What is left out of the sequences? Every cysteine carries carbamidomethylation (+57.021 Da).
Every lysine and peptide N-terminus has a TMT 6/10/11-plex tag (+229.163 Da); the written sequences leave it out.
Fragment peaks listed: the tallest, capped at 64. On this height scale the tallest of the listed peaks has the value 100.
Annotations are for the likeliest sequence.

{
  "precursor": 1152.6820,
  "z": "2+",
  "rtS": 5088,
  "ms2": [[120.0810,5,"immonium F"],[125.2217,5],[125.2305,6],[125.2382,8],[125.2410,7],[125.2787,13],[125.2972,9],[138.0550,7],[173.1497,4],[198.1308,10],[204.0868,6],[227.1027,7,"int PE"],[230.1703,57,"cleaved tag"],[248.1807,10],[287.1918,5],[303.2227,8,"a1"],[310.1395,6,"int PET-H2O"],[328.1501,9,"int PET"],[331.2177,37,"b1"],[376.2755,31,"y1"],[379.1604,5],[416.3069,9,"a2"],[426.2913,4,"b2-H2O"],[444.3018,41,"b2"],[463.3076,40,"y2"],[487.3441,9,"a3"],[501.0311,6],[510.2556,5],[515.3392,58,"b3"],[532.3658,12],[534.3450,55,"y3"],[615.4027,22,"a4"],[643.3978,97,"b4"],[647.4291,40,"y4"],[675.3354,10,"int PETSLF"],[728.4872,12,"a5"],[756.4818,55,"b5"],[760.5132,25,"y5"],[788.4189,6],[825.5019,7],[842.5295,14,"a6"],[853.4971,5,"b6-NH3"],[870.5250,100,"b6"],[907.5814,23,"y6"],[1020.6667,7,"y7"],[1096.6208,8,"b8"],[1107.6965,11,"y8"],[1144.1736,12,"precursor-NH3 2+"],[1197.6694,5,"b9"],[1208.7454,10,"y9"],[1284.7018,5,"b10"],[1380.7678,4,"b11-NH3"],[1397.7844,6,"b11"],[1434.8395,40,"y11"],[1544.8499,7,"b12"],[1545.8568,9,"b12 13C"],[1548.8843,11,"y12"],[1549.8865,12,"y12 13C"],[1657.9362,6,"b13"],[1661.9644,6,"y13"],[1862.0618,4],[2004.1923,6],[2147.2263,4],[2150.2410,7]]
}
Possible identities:
  TLAQLNPETSLFIIASK (prob. 99%)
PTMs: only the fixed ones; Molecular formula: C100[13C]8H180N22[15N]2O30; Share of listed intensity explained: 86%; Bond coverage: 15 of 16; Protein: Glucose-6-phosphate isomerase (GPI, A0A8C5ADB6); Protein positions: 206-222; Taxon: Gadus morhua; Stretches of unproven order: P7-E8

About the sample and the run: The specimen is from Gadus morhua. Sample details: material: liver. Proteins were subjected to digestion with trypsin. Fragmentation: HCD; instrument: Q Exactive.